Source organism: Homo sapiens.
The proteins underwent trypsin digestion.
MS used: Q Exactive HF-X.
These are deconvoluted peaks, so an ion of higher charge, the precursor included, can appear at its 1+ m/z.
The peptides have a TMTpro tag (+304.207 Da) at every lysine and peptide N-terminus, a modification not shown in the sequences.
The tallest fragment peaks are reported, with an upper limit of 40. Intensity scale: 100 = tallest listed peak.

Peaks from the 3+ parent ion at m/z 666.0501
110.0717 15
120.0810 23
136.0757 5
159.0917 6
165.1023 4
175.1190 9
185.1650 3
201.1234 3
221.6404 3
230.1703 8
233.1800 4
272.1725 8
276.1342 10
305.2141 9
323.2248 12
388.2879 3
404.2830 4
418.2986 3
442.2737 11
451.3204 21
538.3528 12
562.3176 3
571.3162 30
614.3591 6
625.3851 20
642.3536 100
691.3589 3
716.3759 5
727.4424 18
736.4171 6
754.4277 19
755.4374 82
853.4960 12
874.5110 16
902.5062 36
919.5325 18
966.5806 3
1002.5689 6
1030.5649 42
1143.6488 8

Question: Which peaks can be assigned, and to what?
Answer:
451.3204  y1 +K
538.3528  y2 +S
625.3851  y3 +S
754.4277  y4 +E
853.4960  y5 +V
966.5806  y6 +L
442.2737  b1 +H
221.6404  b1 2+
571.3162  b2 +E
642.3536  b3 +A
755.4374  b4 +L
902.5062  b5 +F
1030.5649  b6 +Q
1143.6488  b7 +L
736.4171  y4-H2O
614.3591  a3
727.4424  a4
874.5110  a5
1002.5689  a6
276.1342  internal FQ
110.0717  Imm-H
120.0810  Imm-F
305.2141  tag ion

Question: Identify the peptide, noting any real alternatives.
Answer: HEALFQLVESSK
Chance of being right: 99%

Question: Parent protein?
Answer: Nostrin (NOSTRIN, Q8IVI9), residues 147 to 158.

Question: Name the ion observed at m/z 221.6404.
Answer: m/z 221.6404 is identified as b1 2+, representing the first residue (H), charge 2+.